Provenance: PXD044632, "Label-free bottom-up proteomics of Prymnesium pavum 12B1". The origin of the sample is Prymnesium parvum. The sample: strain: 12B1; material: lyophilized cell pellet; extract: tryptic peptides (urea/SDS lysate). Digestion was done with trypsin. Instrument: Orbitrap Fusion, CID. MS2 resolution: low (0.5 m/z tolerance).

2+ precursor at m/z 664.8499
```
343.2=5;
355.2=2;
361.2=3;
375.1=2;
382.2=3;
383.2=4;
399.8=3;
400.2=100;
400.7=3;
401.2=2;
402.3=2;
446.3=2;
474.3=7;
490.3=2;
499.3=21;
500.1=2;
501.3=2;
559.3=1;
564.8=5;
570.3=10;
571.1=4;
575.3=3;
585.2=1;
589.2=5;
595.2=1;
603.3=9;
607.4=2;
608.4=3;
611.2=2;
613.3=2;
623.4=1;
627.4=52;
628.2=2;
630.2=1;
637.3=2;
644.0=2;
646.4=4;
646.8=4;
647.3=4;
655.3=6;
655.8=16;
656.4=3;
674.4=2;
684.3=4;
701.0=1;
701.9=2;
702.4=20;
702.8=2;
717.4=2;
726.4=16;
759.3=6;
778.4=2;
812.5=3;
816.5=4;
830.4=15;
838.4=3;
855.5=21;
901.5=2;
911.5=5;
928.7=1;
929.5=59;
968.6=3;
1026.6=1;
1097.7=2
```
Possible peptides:
#1 ISC(cam)IEVGAVPAGR 0.99
Mods: carbamidomethylation on C3
Error: -4.9 ppm
Share of listed intensity explained: 83%
Cleavages seen: 10 of 12
Protein match: DNA damage-binding protein 1 (AB1Y20_023502, A0AB34JEM3)
Taxon: Prymnesium parvum
Precursor neutral mass: 1327.685 Da
Stretches of unproven order: A11-R13
Assignments:
```
343.2=5 <b3-H2O>;
355.2=2 <n/a>;
361.2=3 <b3>;
375.1=2 <n/a>;
382.2=3 <y4-H2O>;
383.2=4 <y4-NH3>;
399.8=3 <n/a>;
400.2=100 <y4>;
400.7=3 <n/a>;
401.2=2 <n/a>;
402.3=2 <n/a>;
446.3=2 <a4>;
474.3=7 <b4>;
490.3=2 <n/a>;
499.3=21 <y5>;
500.1=2 <y5 isotope>;
501.3=2 <n/a>;
559.3=1 <n/a>;
564.8=5 <y11 2+>;
570.3=10 <y6>;
571.1=4 <n/a>;
575.3=3 <a5>;
585.2=1 <n/a>;
589.2=5 <n/a>;
595.2=1 <n/a>;
603.3=9 <b5>;
607.4=2 <n/a>;
608.4=3 <y12 2+>;
611.2=2 <n/a>;
613.3=2 <n/a>;
623.4=1 <n/a>;
627.4=52 <y7>;
628.2=2 <y7 isotope>;
630.2=1 <n/a>;
637.3=2 <n/a>;
644.0=2 <n/a>;
646.4=4 <n/a>;
646.8=4 <n/a>;
647.3=4 <n/a>;
655.3=6 <n/a>;
655.8=16 <prec-H2O 2+>;
656.4=3 <n/a>;
674.4=2 <n/a>;
684.3=4 <b6-H2O>;
701.0=1 <n/a>;
701.9=2 <n/a>;
702.4=20 <b6>;
702.8=2 <n/a>;
717.4=2 <n/a>;
726.4=16 <y8>;
759.3=6 <b7>;
778.4=2 <n/a>;
812.5=3 <b8-H2O>;
816.5=4 <n/a>;
830.4=15 <b8>;
838.4=3 <y9-NH3>;
855.5=21 <y9>;
901.5=2 <a9>;
911.5=5 <b9-H2O>;
928.7=1 <n/a>;
929.5=59 <b9>;
968.6=3 <y10>;
1026.6=1 <b10>;
1097.7=2 <n/a>
```